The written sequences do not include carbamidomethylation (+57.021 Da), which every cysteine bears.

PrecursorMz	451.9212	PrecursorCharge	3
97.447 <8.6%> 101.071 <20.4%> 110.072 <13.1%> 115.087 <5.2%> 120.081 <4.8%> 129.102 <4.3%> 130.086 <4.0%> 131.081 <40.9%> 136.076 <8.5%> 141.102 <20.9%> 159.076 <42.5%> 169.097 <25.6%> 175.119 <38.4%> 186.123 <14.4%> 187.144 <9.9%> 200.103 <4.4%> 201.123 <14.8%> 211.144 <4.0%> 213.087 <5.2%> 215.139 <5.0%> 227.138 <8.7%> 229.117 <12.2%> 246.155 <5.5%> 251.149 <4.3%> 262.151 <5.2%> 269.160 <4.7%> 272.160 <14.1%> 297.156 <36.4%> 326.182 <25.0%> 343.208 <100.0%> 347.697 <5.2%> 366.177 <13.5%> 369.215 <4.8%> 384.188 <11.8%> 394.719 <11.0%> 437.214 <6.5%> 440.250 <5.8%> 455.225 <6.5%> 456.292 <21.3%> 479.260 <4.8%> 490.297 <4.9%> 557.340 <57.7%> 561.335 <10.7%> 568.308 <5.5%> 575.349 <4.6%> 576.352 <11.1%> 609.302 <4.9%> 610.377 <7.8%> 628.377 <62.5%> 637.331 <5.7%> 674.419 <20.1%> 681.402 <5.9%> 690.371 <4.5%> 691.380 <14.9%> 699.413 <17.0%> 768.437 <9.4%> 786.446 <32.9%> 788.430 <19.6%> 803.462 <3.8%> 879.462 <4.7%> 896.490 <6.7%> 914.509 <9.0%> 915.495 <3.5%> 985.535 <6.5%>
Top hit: SALPAQSAATLPAR - 0.99
Modifications: none | Formula: C58H100N18O19 | Bonds covered: 12 of 13 | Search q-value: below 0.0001 | Species: Mus musculus | Precursor neutral mass: 1352.742 Da | Order taken from the database: S1-A2
Ions assigned:
175.119,y1
246.155,y2
343.208,y3
456.292,y4
557.340,y5
628.377,y6
699.413,y7
786.446,y8
914.509,y9
985.535,y10
159.076,b2
272.160,b3
369.215,b4
440.250,b5
568.308,b6
326.182,y3-NH3
681.402,y7-H2O
768.437,y8-H2O
896.490,y9-H2O
637.331,b7-H2O
131.081,a2
141.102,int(PA-CO)
169.097,int(PA)
187.144,int(TL-CO)
200.103,int(AQ)
211.144,int(LP)
215.139,int(TL)
297.156,int(PAQ)
384.188,int(PAQS)
455.225,int(PAQSA)
101.071,Q immonium

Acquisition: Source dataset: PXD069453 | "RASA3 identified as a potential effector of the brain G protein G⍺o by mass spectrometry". Species sampled: Mus musculus. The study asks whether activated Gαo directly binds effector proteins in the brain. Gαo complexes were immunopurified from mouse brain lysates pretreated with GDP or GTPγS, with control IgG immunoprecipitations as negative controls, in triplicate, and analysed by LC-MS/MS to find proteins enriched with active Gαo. Sample details: material: whole brain lysate immunoprecipitate; treatment: anti-Gαo IP, GDP; dose: 100 µM nucleotide; extract: gel plug in-gel tryptic digest. Proteins were cut into peptides with trypsin. For these measurements the instrument was Q Exactive Plus and fragmentation was done by HCD.